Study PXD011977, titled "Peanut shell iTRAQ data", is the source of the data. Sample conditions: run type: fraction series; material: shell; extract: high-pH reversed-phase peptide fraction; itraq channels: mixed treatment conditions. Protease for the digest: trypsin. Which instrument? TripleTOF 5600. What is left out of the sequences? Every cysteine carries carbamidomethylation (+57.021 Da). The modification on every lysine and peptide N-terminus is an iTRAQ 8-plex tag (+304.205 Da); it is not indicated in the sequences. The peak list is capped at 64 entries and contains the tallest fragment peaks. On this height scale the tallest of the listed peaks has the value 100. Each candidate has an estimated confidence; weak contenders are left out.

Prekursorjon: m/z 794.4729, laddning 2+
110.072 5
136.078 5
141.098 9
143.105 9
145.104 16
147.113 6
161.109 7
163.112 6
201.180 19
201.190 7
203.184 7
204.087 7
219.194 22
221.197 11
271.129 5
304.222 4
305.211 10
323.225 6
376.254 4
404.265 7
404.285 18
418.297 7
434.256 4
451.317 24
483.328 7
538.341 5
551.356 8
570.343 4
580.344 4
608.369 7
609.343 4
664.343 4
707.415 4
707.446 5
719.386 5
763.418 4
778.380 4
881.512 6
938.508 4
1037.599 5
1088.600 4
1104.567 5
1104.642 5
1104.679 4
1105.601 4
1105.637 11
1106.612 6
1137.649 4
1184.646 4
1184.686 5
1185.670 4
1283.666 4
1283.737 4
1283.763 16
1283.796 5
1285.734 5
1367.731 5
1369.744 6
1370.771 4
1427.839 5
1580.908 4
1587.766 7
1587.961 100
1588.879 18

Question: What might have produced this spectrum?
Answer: VFGVSTLEK 99%

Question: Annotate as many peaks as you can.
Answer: 305.211 (whole tag) | 404.285 (b(1)) | 451.317 (y(1)) | 551.356 (b(2)) | 608.369 (b(3)) | 707.446 (b(4)) | 881.512 (y(5)) | 1037.599 (y(7)) | 1137.649 (b(8)) | 1184.686 (y(8)) | 1587.961 (prec)

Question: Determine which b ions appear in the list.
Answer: b1, b2, b3, b4 and b8.

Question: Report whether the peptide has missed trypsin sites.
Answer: Count: 0.